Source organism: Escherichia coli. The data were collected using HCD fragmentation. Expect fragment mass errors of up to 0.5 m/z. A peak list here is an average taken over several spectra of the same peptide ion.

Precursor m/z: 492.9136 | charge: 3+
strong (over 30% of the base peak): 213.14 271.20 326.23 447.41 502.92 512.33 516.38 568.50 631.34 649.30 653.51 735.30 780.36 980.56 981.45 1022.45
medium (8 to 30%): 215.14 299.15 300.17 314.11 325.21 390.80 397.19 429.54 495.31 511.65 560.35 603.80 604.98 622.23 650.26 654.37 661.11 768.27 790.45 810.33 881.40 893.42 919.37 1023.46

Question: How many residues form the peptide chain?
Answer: Peptide length = 14 residues.

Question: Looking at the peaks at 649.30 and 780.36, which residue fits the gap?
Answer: The gap equals 131.06 and corresponds to methionine (M), which has a residue mass of 131.04.

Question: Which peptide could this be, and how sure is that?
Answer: GVNAIELMHDAIGH
Reliability: 99%

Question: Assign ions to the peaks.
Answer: 213.14 y2; 326.23 y3; 397.19 y4; 512.33 y5; 649.30 y6; 780.36 y7; 390.80 y7++; 893.42 y8; 447.41 y8++; 1022.45 y9; 511.65 y9++; 568.50 y10++; 603.80 y11++; 661.11 y12++; 271.20 b3; 631.34 y6-H2O; 325.21 b4-NH3 or y6++; 1023.46 y9 M+1

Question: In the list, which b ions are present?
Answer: b3.

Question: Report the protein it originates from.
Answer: Acetylornithine deacetylase (argE, P23908), residues 202 to 215.

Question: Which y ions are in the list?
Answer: y2, y3, y4, y5, y6, y7, y8, y9, y10, y11 and y12.

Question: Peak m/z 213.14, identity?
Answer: m/z: 213.14 | Ion: y2 | Description: the last 2 residues (GH), charge 1+